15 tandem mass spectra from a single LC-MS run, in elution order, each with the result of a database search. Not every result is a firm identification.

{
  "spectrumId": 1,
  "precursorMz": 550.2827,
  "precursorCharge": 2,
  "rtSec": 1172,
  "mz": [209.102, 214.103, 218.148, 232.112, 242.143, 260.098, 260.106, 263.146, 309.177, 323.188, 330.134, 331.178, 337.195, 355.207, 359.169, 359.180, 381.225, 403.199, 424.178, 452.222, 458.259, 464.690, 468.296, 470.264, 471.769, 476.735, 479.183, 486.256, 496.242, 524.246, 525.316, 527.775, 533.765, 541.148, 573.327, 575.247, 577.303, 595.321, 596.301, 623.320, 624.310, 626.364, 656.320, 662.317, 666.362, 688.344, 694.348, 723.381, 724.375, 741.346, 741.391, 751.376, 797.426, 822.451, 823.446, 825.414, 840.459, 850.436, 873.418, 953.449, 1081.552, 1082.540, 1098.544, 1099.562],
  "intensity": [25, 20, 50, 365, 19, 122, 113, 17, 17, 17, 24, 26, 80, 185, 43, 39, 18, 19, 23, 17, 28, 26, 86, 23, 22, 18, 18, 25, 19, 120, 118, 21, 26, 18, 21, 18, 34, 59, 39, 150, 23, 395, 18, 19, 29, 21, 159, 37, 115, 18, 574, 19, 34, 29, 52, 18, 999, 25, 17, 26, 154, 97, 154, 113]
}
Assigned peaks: y2 218.148, y3 355.207, y4 468.296, y5 525.316, y6 626.364, y7 741.391, y8 840.459, y9(2+) 470.264, b2 260.106, b3 359.180, b5 575.247, b9 953.449, y3-H2O 337.195, y7-H2O 723.381, y7-NH3 724.375, y8-H2O 822.451, y8-NH3 823.446, a2 232.112, a3 331.178, p 1099.562, internal HA 209.102
First choice: C[+57.0215]VVDTGIHAK, probability 99%
Elemental formula: C46H78N14O15S; Calculated mass: 1098.5492 Da; Precursor mass error: +1.5 ppm; Source protein: DUF885 domain-containing protein (CCNA_03148, A0A0H3CAV8); Neutral mass: 1098.551 Da

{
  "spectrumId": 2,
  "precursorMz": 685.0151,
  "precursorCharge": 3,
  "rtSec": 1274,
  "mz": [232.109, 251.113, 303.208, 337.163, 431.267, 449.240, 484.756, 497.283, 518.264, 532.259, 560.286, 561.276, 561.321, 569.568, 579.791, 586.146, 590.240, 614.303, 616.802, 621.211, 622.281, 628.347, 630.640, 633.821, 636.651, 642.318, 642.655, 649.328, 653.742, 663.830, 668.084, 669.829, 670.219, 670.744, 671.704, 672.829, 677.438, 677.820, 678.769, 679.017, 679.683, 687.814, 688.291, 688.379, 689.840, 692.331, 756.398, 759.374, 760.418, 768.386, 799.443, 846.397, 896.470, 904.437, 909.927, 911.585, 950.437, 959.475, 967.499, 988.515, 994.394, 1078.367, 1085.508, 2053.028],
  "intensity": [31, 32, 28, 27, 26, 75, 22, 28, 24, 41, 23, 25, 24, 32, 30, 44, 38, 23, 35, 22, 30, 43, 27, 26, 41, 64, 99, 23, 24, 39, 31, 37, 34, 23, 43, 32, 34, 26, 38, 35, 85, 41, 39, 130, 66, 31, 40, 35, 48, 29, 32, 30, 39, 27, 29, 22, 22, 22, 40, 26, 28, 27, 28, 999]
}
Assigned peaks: y2 303.208, y4 431.267, y6 688.379, y8 896.470, y9 967.499, y12(2+) 649.328, b5 628.347, b6 756.398, p-H2O(3+) 679.017, p 2053.028
First choice: QRETLQAC[+57.0215]VAHAQEAGRK, probability 90%
Elemental formula: C83H141N31O28S; Calculated mass: 2052.0283 Da; Precursor mass error: -2.4 ppm; Source protein: PTS system, IIA component (CCNA_00240, A0A0H3C6B5); Neutral mass: 2052.023 Da

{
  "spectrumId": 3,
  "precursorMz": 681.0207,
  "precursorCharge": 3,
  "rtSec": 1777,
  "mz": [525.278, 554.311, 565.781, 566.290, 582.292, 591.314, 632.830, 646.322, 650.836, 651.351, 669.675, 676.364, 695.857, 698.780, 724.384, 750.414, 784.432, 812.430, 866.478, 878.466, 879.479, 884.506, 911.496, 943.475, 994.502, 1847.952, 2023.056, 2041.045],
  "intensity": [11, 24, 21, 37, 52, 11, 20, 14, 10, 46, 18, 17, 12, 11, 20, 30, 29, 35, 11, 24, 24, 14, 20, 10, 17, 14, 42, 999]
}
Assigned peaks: y5 651.351, y6 750.414, y7 878.466, y9(2+) 565.781, y11(2+) 650.836, b8 812.430, b9 911.496, b11(2+) 582.292, b12(2+) 646.322, b13(2+) 695.857, a8 784.432, p 2041.045
First choice: RPLADSTAVHDQVYEAIR, probability 90%
Elemental formula: C88H141N27O29; Calculated mass: 2040.0389 Da; Precursor mass error: +0.7 ppm; Source protein: GntR-family transcriptional regulator (CCNA_03244, A0A0H3CBW0); Neutral mass: 2040.040 Da

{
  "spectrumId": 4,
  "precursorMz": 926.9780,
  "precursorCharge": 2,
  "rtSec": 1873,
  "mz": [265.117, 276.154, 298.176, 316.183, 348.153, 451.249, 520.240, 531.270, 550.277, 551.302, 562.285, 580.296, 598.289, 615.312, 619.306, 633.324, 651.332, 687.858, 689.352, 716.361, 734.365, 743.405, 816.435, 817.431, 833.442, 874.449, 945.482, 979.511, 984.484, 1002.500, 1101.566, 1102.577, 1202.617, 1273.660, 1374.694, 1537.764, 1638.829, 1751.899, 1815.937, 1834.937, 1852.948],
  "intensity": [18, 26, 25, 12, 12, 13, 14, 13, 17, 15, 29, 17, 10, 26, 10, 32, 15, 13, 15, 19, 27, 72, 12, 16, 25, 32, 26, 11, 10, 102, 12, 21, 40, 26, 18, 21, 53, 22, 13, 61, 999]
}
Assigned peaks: y2 276.154, y6 743.405, y7 874.449, y8 945.482, y9 1002.500, y10 1101.566, y11 1202.617, y12 1273.660, y13 1374.694, y13(2+) 687.858, y14 1537.764, y15 1638.829, y16 1751.899, b3 316.183, b5 580.296, b6 651.332, b10 979.511, y9-H2O 984.484, b3-H2O 298.176, b5-H2O 562.285, b6-H2O 633.324, b7-H2O 734.365, b8-H2O 833.442, p 1852.948
First choice: TLTYTATVGAMPVRDEK, probability 99%
Elemental formula: C80H133N21O27S; Calculated mass: 1851.9400 Da; Precursor mass error: +0.8 ppm; Source protein: Carboxypeptidase S1 (CCNA_03531, A0A0H3CDB9); Neutral mass: 1851.941 Da

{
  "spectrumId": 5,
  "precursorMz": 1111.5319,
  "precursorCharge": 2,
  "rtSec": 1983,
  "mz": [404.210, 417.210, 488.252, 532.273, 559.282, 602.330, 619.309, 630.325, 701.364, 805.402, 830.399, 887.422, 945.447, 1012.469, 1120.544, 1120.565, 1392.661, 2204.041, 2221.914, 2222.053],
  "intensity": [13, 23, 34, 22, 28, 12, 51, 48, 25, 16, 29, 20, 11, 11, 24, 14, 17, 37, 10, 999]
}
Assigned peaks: y4 404.210, y6 532.273, y7 619.309, y9 805.402, y12 1120.544, y16 1392.661, y23(2+) 1012.469, b4 417.210, b5 488.252, b6 559.282, b7 630.325, b8 701.364, b9 830.399, b10 887.422, a7 602.330, p 2222.053
First choice: PTAFAAAAEGGSASVESVSGADAAK, probability 90%
Elemental formula: C93H148N26O37; Calculated mass: 2221.0499 Da; Precursor mass error: -0.3 ppm; Neutral mass: 2221.049 Da

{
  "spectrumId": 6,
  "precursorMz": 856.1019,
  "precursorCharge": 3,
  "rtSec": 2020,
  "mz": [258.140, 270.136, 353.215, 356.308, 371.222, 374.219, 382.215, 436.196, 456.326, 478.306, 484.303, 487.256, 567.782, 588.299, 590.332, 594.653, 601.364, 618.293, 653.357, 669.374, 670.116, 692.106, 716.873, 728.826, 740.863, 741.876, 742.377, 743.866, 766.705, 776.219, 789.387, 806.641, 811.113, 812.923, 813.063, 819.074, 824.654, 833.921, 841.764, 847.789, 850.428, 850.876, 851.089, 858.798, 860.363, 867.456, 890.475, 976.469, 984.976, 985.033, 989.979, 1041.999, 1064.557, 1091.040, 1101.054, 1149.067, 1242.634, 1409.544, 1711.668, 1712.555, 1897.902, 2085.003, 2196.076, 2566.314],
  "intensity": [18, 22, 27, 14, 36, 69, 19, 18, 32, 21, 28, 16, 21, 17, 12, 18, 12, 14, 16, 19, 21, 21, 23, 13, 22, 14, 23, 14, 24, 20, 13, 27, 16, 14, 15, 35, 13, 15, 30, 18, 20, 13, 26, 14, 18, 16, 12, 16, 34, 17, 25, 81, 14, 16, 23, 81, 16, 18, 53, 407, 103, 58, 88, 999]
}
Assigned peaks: y3 374.219, y5 618.293, y9 1064.557, y13(2+) 740.863, y17 1897.902, y18(2+) 984.976, y19(2+) 1041.999, y20 2196.076, y21(2+) 1149.067, b4 371.222, y18-NH3(2+) 976.469, b4-H2O 353.215, p-NH3(3+) 850.428
First choice: IGVTLNATSQTHAHAYLLGEDQAR, probability 90%
Elemental formula: C110H176N34O37; Calculated mass: 2565.2936 Da; Precursor mass error: -3.8 ppm; Source protein: Phosphoribosylformylglycinamidine synthase subunit PurL (purL, Q9A5F0); Neutral mass: 2565.284 Da

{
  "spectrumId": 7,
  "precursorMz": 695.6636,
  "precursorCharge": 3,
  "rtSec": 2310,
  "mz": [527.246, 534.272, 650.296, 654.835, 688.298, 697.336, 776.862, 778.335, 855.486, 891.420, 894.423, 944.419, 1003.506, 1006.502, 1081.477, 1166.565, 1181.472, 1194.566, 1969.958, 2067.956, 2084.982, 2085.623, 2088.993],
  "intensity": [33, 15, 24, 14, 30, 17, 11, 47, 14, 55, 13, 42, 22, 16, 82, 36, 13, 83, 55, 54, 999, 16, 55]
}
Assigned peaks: y4 534.272, y6 778.335, y7 891.420, y16 1969.958, b6 688.298, b8 944.419, b9 1081.477, b10 1194.566, a10 1166.565, p 2084.982
First choice: DFGRPDQQHLIEDMLDR, probability 90%
Elemental formula: C88H137N27O30S; Calculated mass: 2083.9745 Da; Precursor mass error: -2.7 ppm; Source protein: Acyl-CoA dehydrogenase (CCNA_03567, A0A0H3CCJ4); Neutral mass: 2083.969 Da

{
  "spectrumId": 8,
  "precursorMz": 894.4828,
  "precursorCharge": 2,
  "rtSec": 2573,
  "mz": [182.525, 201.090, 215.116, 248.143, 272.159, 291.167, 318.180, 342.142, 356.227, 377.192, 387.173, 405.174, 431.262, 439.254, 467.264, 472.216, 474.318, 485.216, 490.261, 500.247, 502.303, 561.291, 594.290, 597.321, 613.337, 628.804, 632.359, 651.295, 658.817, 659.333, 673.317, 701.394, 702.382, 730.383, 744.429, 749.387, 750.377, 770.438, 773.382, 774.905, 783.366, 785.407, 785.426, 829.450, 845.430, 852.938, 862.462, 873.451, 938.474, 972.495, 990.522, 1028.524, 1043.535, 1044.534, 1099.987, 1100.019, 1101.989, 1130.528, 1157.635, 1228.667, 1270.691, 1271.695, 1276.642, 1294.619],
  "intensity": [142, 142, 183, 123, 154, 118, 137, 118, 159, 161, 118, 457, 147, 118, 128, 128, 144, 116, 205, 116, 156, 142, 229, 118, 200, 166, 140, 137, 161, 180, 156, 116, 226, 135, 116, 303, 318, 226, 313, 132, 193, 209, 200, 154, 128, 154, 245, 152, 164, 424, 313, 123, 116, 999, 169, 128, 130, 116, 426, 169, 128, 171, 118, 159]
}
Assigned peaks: y7 785.407, y10 1044.534, y11 1157.635, y12 1270.691, b2 201.090, b4 405.174, b7 744.429, y15-H2O(2+) 785.426, b4-H2O 387.173, b5-H2O 500.247, b6-H2O 613.337, internal GFI 318.180, internal GFIL 431.262, y12 13C 1271.695
First choice: EAGFILIATSEINANPK, probability 90%
Elemental formula: C80H130N20O26; Calculated mass: 1786.9465 Da; Precursor mass error: +2.5 ppm; Source protein: Methyltransferase (CCNA_02339, A0A0H3C9K3); Neutral mass: 1786.951 Da

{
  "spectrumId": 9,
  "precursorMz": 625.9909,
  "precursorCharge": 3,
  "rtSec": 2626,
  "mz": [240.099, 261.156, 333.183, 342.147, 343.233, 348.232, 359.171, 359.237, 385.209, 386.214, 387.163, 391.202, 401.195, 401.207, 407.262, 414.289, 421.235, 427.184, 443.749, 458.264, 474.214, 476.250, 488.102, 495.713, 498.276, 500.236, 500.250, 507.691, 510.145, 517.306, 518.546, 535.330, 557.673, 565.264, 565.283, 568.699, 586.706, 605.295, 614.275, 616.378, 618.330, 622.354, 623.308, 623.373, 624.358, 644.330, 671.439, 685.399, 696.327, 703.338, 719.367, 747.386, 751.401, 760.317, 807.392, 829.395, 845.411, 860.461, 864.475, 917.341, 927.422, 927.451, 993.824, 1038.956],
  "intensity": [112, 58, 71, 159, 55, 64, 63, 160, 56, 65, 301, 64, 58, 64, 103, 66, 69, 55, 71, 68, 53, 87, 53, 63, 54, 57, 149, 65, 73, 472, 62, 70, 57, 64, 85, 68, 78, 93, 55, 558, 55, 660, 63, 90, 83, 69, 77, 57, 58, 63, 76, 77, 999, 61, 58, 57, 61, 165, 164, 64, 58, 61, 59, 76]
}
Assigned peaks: y3 359.237, y5 517.306, y6 616.378, b11(2+) 565.283, y12-NH3(2+) 623.308, y13-H2O(2+) 696.327, b16-NH3(2+) 807.392
First choice: AGLKPM[+15.9949]DLASEMVSALAR, probability 50%; AGLKPMDLASEM[+15.9949]VSALAR, probability 10%
Same sequence; the site is what is uncertain.
Neutral mass: 1874.951 Da

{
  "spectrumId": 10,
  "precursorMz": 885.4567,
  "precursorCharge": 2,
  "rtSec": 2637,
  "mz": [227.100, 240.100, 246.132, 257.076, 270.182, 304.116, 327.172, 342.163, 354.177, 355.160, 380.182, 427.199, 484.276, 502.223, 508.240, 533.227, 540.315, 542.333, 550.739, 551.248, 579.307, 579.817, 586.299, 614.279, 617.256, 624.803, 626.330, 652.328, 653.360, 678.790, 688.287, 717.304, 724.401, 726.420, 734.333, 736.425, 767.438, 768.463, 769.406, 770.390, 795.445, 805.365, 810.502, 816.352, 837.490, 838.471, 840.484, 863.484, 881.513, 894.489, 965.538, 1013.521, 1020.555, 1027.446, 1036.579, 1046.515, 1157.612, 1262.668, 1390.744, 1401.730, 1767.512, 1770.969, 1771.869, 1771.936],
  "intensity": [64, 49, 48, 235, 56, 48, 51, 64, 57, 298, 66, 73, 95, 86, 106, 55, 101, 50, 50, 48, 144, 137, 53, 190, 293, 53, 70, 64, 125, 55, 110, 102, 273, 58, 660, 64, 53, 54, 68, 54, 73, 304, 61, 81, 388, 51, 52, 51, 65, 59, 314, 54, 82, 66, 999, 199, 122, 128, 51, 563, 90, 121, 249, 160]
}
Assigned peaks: y3 380.182, y4 508.240, y6 734.333, y7 805.365, y10 1046.515, b4 354.177, b8 724.401, b9 837.490, b10 894.489, b11 965.538, b12 1036.579, b14 1262.668, b15 1390.744, y6-NH3 717.304, internal PE 227.100, internal GVI 270.182, internal PEQ 355.160, internal PEQFD 617.256
First choice: APGQLTGVIGAAPEQFDV, probability 90%
Elemental formula: C79H124N20O26; Calculated mass: 1768.8996 Da; Precursor mass error: -0.4 ppm; Source protein: chorismate mutase (CCNA_02305, A0A0H3C8Q9); Neutral mass: 1768.899 Da

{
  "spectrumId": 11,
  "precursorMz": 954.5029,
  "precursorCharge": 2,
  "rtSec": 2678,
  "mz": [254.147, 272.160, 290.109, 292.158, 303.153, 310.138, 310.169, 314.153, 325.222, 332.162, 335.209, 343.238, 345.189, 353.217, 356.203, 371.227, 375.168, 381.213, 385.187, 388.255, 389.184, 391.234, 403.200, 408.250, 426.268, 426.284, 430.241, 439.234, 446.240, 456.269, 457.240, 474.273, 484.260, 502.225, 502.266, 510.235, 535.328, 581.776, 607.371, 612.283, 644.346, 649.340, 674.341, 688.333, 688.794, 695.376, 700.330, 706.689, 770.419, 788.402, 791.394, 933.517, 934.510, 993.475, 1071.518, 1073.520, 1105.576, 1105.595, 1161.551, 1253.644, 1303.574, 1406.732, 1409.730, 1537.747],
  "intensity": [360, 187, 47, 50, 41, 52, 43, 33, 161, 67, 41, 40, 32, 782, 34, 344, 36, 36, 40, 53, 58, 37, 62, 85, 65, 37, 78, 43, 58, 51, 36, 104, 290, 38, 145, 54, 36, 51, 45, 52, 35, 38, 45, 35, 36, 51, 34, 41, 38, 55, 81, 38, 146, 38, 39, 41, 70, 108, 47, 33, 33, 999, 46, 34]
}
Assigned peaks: y4 388.255, y5 535.328, y9 933.517, y11 1105.595, y14 1406.732, y15 1537.747, b3 272.160, b4 371.227, b5 502.266, b3-H2O 254.147, b4-H2O 353.217, b5-H2O 484.260, a5 474.273, internal TVM-H2O 314.153, internal TVM 332.162, internal VMPG 385.187
First choice: GLTVMPGFATPTEAFAAVK, probability 90%
Elemental formula: C88H138N20O25S; Calculated mass: 1906.9863 Da; Precursor mass error: +2.6 ppm; Source protein: 2-dehydro-3-deoxy-6-phosphogalactonate aldolase (CCNA_00825, A0A0H3C6E0); Neutral mass: 1906.991 Da

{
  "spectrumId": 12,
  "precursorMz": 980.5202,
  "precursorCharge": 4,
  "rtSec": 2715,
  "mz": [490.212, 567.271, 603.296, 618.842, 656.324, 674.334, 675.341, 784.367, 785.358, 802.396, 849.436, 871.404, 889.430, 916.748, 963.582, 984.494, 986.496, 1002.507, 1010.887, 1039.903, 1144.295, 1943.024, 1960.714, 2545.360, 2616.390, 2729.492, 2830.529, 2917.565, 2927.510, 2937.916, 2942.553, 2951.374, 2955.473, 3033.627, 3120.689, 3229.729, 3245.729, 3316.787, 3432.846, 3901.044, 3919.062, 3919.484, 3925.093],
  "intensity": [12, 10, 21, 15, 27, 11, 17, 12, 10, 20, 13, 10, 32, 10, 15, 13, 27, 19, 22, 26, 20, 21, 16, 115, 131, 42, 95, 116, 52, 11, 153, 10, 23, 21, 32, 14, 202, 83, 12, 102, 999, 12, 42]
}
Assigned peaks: y8 963.582, y11(2+) 618.842, y23 2545.360, y24 2616.390, y25 2729.492, y26 2830.529, y27 2917.565, y28(3+) 1010.887, y29(3+) 1039.903, y30 3245.729, y31 3316.787, b5 490.212, b6 603.296, b7 674.334, b8 802.396, b9 889.430, b10 1002.507, b7-H2O 656.324, b8-NH3 785.358, b9-H2O 871.404, b10-H2O 984.494, p 3919.062
First choice: TGTTELAQSLSTLAPSINFPRPAITDGTDHIRPATLR, probability 90%
Elemental formula: C170H280N50O56; Calculated mass: 3918.0599 Da; Precursor mass error: -2.1 ppm; Source protein: TonB-dependent outer membrane receptor (CCNA_01738, A0A0H3C848); Neutral mass: 3918.052 Da

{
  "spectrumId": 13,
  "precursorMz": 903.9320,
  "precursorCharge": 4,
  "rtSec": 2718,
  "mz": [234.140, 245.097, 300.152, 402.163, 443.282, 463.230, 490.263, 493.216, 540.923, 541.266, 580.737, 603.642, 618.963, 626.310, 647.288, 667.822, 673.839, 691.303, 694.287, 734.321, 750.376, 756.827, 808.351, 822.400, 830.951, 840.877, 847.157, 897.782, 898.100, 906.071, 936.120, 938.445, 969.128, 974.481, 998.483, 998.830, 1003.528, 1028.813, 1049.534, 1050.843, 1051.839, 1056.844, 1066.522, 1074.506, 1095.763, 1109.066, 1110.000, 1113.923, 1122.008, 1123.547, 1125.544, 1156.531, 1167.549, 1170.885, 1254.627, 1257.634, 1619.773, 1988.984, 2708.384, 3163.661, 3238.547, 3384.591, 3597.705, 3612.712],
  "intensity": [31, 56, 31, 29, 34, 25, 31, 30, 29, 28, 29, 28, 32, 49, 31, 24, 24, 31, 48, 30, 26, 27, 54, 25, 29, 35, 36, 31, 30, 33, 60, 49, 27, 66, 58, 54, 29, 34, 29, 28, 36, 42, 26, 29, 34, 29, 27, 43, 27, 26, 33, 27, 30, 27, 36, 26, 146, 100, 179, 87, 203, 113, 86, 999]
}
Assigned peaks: y8 808.351, y12 1254.627, y15 1619.773, y18(2+) 938.445, y19 1988.984, y26(3+) 936.120, y29(3+) 1050.843, y31 3384.591, b6 694.287, b24(3+) 898.100, y6-NH3 647.288, y7-NH3 734.321, p 3612.712
First choice: LDFSC[+57.0215]ALFDRDGNLIANAPHMPVHLGSMGDSVR, probability 90%
Elemental formula: C155H242N46O48S3; Calculated mass: 3611.7072 Da; Precursor mass error: -2.3 ppm; Source protein: N-methylhydantoinase HyuB (CCNA_02454, A0A0H3C9T9); Neutral mass: 3611.699 Da

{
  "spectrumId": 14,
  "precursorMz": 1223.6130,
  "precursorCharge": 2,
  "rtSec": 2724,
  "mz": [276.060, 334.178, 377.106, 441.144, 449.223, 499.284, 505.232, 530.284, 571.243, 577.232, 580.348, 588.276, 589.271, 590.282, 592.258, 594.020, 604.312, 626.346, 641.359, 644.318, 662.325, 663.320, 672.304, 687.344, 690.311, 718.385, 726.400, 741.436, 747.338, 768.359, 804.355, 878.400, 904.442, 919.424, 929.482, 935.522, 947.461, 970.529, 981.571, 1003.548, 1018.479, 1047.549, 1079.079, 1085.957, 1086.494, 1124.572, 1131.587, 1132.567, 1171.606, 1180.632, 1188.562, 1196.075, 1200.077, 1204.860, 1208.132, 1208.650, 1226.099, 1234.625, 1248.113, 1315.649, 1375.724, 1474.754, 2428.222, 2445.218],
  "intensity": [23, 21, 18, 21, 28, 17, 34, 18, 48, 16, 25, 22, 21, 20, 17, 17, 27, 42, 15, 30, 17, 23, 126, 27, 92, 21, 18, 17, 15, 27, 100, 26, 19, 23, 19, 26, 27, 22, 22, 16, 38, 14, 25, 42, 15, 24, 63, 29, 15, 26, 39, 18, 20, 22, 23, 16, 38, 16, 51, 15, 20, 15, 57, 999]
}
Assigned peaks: y6 588.276, y8 804.355, y10 1018.479, y11 1131.587, y19(2+) 929.482, b2 276.060, b5 589.271, b6 690.311, b13 1315.649, b5-H2O 571.243, b6-H2O 672.304
First choice: C[+57.0215]DISLTPSASALVLTITDNGQGGR, probability 90%
Elemental formula: C101H172N30O38S; Calculated mass: 2445.2170 Da; Precursor mass error: -2.2 ppm; Source protein: Two-component sensor histidine kinase (CCNA_01207, A0A0H3C5Y9); Neutral mass: 2445.211 Da

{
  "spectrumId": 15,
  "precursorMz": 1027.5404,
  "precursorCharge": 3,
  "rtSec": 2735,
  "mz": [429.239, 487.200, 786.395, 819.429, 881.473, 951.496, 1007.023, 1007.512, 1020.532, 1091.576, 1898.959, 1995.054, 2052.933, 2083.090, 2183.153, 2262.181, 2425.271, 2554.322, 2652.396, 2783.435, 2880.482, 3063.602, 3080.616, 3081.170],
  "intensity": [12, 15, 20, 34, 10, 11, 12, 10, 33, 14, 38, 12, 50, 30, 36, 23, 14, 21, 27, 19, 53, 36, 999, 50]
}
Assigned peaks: y7 819.429, y17 1898.959, y19 2083.090, y20(2+) 1091.576, y24 2652.396, y26 2880.482, b4 429.239, b7 786.395, b21 2262.181, y18-NH3 1995.054, b8-H2O 881.473, p 3080.616
First choice: TVVEVEELVAIGELDKDAIHTPGIYVDR, probability 90%
Elemental formula: C137H222N34O46; Calculated mass: 3079.6077 Da; Precursor mass error: -2.7 ppm; Source protein: Succinyl-CoA:3-ketoacid-coenzyme A transferase subunit A (CCNA_00206, A0A0H3C5D7); Neutral mass: 3079.599 Da

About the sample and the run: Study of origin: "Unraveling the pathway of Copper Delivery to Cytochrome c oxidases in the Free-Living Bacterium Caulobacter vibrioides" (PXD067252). This one is from Caulobacter vibrioides NA1000. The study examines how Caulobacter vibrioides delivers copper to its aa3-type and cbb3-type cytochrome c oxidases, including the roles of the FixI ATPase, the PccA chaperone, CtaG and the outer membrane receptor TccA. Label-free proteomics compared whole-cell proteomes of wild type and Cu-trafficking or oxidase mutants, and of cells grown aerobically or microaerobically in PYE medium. Sample conditions: strain: NA1000; material: whole cells. Digestion was done with trypsin. The data come from timsTOF Pro.